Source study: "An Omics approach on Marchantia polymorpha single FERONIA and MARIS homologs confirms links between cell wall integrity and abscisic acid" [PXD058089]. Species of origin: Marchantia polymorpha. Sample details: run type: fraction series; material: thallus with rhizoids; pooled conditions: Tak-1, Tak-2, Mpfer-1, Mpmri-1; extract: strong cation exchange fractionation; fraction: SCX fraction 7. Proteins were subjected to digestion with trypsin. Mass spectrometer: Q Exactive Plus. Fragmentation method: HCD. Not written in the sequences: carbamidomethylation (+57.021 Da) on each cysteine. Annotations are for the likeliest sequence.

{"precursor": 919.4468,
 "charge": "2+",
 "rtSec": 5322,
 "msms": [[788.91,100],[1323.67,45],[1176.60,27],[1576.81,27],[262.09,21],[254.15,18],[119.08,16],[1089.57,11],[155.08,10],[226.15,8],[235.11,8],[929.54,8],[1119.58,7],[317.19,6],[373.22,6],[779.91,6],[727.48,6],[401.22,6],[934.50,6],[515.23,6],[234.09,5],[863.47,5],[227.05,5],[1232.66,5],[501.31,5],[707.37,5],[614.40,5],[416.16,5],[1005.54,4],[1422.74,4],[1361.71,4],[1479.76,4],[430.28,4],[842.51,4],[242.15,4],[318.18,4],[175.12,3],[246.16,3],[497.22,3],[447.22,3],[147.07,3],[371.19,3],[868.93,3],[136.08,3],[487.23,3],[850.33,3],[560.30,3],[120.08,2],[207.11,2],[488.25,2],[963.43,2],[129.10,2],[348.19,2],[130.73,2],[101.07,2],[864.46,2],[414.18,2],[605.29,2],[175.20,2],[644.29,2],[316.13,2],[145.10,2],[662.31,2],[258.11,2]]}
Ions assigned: 788.91 = y15^2 | 1323.67 = y12 | 1176.60 = y11 | 1576.81 = y15 | 262.09 = b2 | 254.15 = internal-PGV | 1089.57 = y10 | 155.08 = internal-PG | 235.11 = internal-FS | 929.54 = y9 | 317.19 = y3 | 779.91 = y15-H2O^2 | 727.48 = y7 | 401.22 = internal-PGVF | 515.23 = b5 | 234.09 = a2 | 501.31 = y5 | 614.40 = y6 | 416.16 = b4 | 1422.74 = y13 | 1479.76 = y14 | 430.28 = y4 | 842.51 = y8 | 175.12 = y1 | 246.16 = y2 | 497.22 = b5-H2O | 868.93 = y16^2 | 487.23 = a5 | 120.08 = imm. F | 207.11 = internal-FS-CO | 488.25 = internal-PGVFS | 414.18 = internal-CPGV | 644.29 = b6-H2O
Interpretation: TCPGVFSCSDILALAAR
How sure: confident, 99%
Elemental formula: C78H128N22O25S2
Precursor mass error: -3.9 ppm
Cleavages seen: 16 of 16
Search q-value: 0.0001
Precursor neutral mass: 1836.879 Da
Order taken from the database: none